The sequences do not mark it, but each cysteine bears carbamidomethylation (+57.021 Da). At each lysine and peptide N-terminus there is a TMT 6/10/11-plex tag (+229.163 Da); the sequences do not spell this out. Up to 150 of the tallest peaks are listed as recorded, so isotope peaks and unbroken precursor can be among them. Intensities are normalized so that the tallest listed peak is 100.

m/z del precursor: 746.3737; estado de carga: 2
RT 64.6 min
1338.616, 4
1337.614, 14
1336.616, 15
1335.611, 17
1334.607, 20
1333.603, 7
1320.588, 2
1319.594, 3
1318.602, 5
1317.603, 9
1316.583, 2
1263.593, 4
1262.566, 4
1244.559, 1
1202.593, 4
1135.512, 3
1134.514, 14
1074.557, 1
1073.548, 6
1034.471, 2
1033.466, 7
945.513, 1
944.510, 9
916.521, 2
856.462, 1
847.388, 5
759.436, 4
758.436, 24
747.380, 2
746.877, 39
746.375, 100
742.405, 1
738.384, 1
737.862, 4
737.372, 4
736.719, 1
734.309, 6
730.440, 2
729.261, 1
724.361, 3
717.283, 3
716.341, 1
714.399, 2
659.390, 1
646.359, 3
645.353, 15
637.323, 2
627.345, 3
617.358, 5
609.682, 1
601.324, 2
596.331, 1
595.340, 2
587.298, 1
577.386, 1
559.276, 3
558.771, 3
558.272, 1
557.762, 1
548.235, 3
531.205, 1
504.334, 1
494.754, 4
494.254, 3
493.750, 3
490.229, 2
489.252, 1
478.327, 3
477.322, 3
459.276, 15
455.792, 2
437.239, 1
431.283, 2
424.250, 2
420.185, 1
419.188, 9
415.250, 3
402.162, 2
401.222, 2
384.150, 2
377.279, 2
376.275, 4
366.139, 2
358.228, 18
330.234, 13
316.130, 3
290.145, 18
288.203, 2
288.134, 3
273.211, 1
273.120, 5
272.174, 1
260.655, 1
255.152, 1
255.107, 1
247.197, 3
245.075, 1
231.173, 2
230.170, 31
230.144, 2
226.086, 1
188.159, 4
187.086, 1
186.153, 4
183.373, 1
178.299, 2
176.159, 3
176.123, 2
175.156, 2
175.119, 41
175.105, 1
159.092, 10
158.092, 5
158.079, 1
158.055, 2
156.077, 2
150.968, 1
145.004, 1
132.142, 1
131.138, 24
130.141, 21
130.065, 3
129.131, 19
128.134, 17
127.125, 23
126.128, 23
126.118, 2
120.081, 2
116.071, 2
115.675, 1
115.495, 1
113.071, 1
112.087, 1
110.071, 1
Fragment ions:
y1 +R: 175.119
y2 +D: 290.145
y3 +E: 419.188
y4 +E: 548.235
y5 +W: 734.309
y6 +L: 847.388
y7 +W: 1033.466
y8 +T: 1134.514
b1 +Q: 358.228
b2 +T: 459.276
b3 +W: 645.353
b4 +L: 758.436
b5 +W: 944.510
b6 +E: 1073.548
b7 +E: 1202.593
b8 +D: 1317.603
y1-NH3: 158.092
y2-NH3: 273.120
y3-NH3: 402.162
y4-NH3: 531.205
y5-NH3: 717.283
b3-H2O: 627.345
a1: 330.234
a2: 431.283
a3: 617.358
a4: 730.440
a5: 916.521
parent-H2O²⁺: 737.372
parent-NH3²⁺: 737.862
parent²⁺: 746.375
internal ED: 245.075
internal TW: 288.134
internal WE: 316.130
internal TWLW: 587.298
imm(R-NH3): 112.087
imm(W): 159.092
whole tag: 230.170
reporter ion: 126.118
reporter ion: 126.128
reporter ion: 127.125
reporter ion: 128.134
reporter ion: 129.131
reporter ion: 130.141
reporter ion: 131.138
reporter ion M+1: 132.142
y1 M+1: 176.123
whole tag M+1: 231.173
b3 M+1: 646.359
parent²⁺ M+1: 746.877
parent²⁺ M+2: 747.380
b4 M+1: 759.436
b5 M+1: 945.513
y7 M+1: 1034.471
b6 M+1: 1074.557
y8 M+1: 1135.512
b8 M+1: 1318.602
b8 M+2: 1319.594
b8 M+3: 1320.588
Best match: QTWLWEEDR 99%
Modified residues: only the fixed ones
Elemental formula: C65[13C]4H99N16[15N]O20
Error: -1.9 ppm
Intensity explained: 74%
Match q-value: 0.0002
From protein: Telomeric repeat-binding factor 1 (Terf1, P70371)
Position in protein: 368-376
Measured neutral mass: 1490.733 Da

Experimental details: The study covers Homo sapiens and Mus musculus. Sample details: method: TMT isobaric labelling, high pH reversed-phase fractionation, nanoLC-MS/MS DDA; fraction: fraction 10. Protease: trypsin. Peptides were fragmented with HCD.